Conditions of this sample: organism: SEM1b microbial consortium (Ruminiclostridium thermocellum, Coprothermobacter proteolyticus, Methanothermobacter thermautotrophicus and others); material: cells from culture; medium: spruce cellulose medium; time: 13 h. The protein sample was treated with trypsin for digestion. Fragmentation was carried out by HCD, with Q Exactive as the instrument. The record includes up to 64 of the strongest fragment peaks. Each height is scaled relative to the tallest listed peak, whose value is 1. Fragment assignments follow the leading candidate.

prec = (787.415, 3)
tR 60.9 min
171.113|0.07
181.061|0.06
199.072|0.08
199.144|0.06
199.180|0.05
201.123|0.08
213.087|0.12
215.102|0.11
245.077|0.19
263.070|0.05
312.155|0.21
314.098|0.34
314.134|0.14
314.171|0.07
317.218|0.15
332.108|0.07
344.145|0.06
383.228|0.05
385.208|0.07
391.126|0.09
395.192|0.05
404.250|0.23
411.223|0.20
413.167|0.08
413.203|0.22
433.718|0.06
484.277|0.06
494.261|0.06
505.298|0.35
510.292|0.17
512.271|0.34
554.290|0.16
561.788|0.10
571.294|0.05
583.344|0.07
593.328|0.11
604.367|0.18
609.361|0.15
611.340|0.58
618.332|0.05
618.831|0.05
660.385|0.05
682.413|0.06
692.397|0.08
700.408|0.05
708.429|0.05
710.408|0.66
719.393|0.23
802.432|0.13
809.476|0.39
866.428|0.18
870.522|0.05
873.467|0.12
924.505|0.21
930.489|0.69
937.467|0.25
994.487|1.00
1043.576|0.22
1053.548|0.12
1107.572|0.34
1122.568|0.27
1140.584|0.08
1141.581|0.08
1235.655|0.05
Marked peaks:
mz,ion
317.22,y(3) +GLK
404.25,y(4) +S
505.30,y(5) +T
604.37,y(6) +V
719.39,y(7) +D
866.43,y(8) +M[Oxidation]
433.72,y(8)^2+
937.47,y(9) +A
994.49,y(10) +G
1107.57,y(11) +I
554.29,y(11)^2+
314.13,b(3) +TPD
413.20,b(4) +V
512.27,b(5) +V
611.34,b(6) +V
710.41,b(7) +V
809.48,b(8) +V
924.51,b(9) +D
1053.55,b(10) +E
1140.58,b(11) +S
802.43,y(8)-64
873.47,y(9)-64
930.49,y(10)-64
1043.58,y(11)-64
395.19,b(4)-18
494.26,b(5)-18
593.33,b(6)-18
692.40,b(7)-18
1122.57,b(11)-18
1235.66,b(12)-18
171.11,a(2)
385.21,a(4)
484.28,a(5)
583.34,a(6)
682.41,a(7)
199.14,VV internal
201.12,SL internal
213.09,PD internal
215.10,DV internal
245.08,DE internal
263.07,M[Oxidation]D internal
312.16,PDV internal
314.10,DES-18 internal
314.17,DVV internal
332.11,DES internal
344.15,VDE internal
391.13,GAM[Oxidation]D internal
411.22,PDVV internal
510.29,PDVVV internal
609.36,PDVVVV internal
1141.58,b(11) iso1
What it could be: {"TPDVVVVVDESLIGAM[Oxidation]DVTSGLK": "99%"}
Elemental formula: C102H174N24O37S
Theoretical neutral mass: 2359.2192 Da
Matched intensity: 93%
Bond coverage: 18 of 22
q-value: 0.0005
Species: Coprothermobacter proteolyticus
Order taken from the database: T1-D3, G21-K23